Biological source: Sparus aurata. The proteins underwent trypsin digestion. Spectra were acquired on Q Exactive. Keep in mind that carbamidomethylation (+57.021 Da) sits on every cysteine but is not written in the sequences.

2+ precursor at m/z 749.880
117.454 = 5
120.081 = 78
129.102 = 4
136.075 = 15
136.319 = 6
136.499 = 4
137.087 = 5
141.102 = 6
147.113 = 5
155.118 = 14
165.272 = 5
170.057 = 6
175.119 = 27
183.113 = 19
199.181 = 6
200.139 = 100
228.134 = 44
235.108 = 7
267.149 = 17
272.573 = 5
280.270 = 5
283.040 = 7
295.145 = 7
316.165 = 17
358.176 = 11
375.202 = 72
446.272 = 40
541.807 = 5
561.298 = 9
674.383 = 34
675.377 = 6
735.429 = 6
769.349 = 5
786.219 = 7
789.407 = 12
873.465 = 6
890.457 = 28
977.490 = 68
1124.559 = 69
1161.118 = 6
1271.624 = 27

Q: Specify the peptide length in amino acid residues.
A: It contains 13 residues.

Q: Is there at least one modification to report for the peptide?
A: Negative.

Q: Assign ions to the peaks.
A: [(175.119, "y1 +R"), (446.272, "y4 +SAI"), (561.298, "y5 +D"), (674.383, "y6 +I"), (789.407, "y7 +D"), (890.457, "y8 +T"), (977.490, "y9 +S"), (1124.559, "y10 +F"), (1271.624, "y11 +F"), (228.134, "b2 +NL"), (375.202, "b3 +F"), (358.176, "b3-NH3"), (200.139, "a2"), (235.108, "internal FS"), (267.149, "internal FF-CO"), (295.145, "internal FF"), (120.081, "imm(F)")]

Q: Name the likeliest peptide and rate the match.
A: NLFFSTDIDSAIR
Certainty: very strong